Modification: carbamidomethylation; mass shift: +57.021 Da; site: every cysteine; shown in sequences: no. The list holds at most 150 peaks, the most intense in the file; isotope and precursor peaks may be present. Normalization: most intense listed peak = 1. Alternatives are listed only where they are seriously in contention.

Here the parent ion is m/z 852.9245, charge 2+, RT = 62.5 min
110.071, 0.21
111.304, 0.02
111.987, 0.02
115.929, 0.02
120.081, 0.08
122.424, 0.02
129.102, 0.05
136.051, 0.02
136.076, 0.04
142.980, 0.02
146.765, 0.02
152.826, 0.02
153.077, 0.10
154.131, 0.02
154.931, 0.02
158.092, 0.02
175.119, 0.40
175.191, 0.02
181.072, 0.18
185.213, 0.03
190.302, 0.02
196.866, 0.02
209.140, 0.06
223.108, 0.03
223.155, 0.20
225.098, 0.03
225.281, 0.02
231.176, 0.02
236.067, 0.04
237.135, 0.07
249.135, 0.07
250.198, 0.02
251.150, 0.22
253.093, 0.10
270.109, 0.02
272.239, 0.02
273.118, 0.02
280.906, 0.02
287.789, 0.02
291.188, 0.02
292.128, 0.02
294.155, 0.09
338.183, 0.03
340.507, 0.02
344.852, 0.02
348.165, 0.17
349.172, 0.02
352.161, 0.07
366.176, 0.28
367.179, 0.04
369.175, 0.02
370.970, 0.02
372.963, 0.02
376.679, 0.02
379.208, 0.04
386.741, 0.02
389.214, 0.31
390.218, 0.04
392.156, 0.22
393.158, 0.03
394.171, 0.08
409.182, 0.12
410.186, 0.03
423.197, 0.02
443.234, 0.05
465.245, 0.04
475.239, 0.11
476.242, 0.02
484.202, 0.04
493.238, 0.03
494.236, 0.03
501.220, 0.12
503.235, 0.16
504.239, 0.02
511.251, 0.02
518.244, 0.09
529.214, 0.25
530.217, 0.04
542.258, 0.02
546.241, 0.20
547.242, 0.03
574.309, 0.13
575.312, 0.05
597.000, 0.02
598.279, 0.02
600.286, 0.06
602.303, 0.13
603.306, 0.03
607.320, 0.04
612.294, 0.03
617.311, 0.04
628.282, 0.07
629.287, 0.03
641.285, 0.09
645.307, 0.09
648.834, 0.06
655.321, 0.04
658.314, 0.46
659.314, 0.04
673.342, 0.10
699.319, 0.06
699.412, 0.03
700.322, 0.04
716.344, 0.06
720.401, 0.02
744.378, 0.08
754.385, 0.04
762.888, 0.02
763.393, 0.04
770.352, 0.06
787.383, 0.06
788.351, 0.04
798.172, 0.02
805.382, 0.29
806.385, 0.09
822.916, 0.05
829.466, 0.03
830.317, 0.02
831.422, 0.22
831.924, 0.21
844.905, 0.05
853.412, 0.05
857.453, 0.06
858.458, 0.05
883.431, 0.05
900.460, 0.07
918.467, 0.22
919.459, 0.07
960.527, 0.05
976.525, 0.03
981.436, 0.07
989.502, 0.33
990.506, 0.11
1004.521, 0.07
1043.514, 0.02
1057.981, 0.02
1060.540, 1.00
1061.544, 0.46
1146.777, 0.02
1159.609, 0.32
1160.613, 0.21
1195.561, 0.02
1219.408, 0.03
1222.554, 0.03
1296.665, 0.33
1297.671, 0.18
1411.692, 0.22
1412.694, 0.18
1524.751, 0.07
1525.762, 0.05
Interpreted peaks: 175.119 y1+, 389.214 y3+, 658.314 y6+, 805.382 y7+, 918.467 y8+, 989.502 y9+, 1060.540 y10+, 1159.609 y11+, 1296.665 y12+, 648.834 y12++, 1411.692 y13+, 762.888 y14++, 181.072 b1+, 294.155 b2+, 409.182 b3+, 546.241 b4+, 645.307 b5+, 716.344 b6+, 787.383 b7+, 900.460 b8+, 158.092 y1-NH3+, 273.118 y2-NH3+, 641.285 y6-NH3+, 788.351 y7-NH3+, 1043.514 y10-NH3+, 754.385 y14-NH3++, 153.077 a1+, 518.244 a4+, 617.311 a5+, 209.140 int. HV-CO, 225.098 int. DH-CO, 237.135 int. HV, 253.093 int. DH, 270.109 int. PGD, 352.161 int. DHV, 366.176 int. LDH, 369.175 int. PGDV, 379.208 int. HVAA, 423.197 int. DHVA, 465.245 int. LDHV, 484.202 int. PGDVD, 110.071 imm(H), 120.081 imm(F), 367.179 int. LDH 13C, 390.218 y3+ 13C, 410.186 b3+ 13C, 547.242 b4+ 13C, 659.314 y6+ 13C, 806.385 y7+ 13C, 990.506 y9+ 13C, 1061.544 y10+ 13C, 1160.613 y11+ 13C, 1297.671 y12+ 13C, 1412.694 y13+ 13C
Top hit: (+43.01)-HLDHVAALFPGDVDR
Probability: 0.99
Monoisotopic mass: 1703.8380 Da
Matched intensity: 60%
Bonds covered: 11 of 14
Protein: Glycogen phosphorylase, brain form (PYGB, P11216)

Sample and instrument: The sample was taken from Homo sapiens. Recorded for this sample: clinical group: histologically normal; time: adult; material: spinal cord; extract: basic reversed-phase peptide fractionation; method: basic reversed-phase fractionation, LTQ Orbitrap Elite; fraction: 19. Cleavage enzyme: trypsin. Frag. method: HCD.